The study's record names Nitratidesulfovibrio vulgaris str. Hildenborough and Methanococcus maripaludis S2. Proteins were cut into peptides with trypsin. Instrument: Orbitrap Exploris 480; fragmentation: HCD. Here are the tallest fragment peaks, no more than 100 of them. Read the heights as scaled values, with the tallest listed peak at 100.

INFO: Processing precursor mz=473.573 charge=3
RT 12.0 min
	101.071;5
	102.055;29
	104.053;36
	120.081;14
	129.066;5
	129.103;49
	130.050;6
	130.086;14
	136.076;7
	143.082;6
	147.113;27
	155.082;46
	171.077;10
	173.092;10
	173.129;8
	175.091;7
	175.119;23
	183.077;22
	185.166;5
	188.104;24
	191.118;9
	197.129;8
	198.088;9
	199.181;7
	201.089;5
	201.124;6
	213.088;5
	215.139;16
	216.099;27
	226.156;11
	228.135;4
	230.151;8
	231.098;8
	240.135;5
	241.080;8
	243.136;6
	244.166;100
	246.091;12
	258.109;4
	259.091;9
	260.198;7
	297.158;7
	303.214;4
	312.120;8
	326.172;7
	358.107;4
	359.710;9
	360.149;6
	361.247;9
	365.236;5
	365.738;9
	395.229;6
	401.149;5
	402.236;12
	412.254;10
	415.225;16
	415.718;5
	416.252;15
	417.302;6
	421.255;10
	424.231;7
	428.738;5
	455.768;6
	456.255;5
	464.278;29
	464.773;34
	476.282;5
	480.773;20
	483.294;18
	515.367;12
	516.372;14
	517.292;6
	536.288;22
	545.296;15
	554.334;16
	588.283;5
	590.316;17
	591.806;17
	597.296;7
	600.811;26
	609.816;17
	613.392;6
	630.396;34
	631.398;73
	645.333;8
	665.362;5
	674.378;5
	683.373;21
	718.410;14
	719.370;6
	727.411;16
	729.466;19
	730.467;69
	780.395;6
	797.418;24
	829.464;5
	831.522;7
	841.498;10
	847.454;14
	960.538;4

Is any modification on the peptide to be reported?
No.

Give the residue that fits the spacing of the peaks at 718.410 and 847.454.
A residue mass of 129.043, that of glutamate (E), matches the observed gap of 129.044.

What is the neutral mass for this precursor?
Mass (neutral) 1417.697 Da, computed as (m/z − 1.00728) × 3.

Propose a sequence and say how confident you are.
EAEELEKNDTLK
Assignment confidence: 0.99

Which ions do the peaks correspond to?
  129.10 y(1)-H2O
  102.06 a(1)
  147.11 y(1)
  600.81 y(10)-H2O++
  536.29 y(9)-H2O++
  183.08 b(2)-H2O
  480.77 y(8)++
  609.82 y(10)++
  590.32 y(5)
  415.23 y(7)-H2O++
  545.30 y(9)++
  847.45 y(7)
  718.41 y(6)
  130.09 y(1)-NH3
  173.09 a(2)
  359.71 y(6)++
  361.25 y(3)
  312.12 b(3)-H2O
  645.33 y(11)++
  260.20 y(2)
  424.23 y(7)++
  201.09 b(2)
  415.72 y(7)-NH3++
  960.54 y(8)

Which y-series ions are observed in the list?
y1, y2, y3, y5, y6, y7, y8, y9, y10 and y11.